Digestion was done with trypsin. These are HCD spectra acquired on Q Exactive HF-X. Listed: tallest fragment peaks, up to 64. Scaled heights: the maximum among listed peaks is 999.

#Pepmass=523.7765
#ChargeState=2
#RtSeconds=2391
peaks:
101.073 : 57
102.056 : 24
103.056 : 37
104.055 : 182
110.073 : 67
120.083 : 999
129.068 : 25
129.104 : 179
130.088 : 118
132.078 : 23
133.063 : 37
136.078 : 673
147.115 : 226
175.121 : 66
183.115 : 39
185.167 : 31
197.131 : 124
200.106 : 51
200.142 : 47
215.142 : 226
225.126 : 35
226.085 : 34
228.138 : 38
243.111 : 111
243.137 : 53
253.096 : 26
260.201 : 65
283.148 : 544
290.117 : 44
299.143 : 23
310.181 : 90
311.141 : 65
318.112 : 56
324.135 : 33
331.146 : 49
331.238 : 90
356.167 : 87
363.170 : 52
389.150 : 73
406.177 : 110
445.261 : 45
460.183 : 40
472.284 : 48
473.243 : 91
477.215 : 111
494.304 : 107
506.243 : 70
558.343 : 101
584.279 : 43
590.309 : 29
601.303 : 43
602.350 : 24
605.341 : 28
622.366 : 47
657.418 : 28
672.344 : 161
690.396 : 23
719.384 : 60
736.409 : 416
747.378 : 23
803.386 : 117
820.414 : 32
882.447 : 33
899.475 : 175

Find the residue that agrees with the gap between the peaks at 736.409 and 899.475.
Observed 163.066, residue mass 163.063, matched to tyrosine (Y).

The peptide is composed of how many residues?
8 residues.

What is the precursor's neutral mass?
1045.538 Da [(m/z − 1.00728) × 2].

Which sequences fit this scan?
FYNQYALK (99%)

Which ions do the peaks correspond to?
F immonium (120.083), Y immonium (136.078), a2 (283.148), y6 (736.409), y1 (147.115), y1-18 (129.104), y7 (899.475), y1-17 (130.088), int NQ (243.111), int NQYA (477.215), int YNQ (406.177), y4 (494.304), y3 (331.238), b2 (311.141), y2 (260.201), y6-17 (719.384), Q immonium (101.073), int QYA (363.170), y5 (622.366), y7-17 (882.447), y5-17 (605.341)

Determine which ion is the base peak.
Assignment for m/z 120.083: F immonium, i.e. the immonium ion of phenylalanine.

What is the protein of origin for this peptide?
Ribonucleoside-diphosphate reductase (nrdE, A0AB35FZK5, Leuconostoc gelidum), residues 104 to 111 (not unique: other genes encoding it, 1).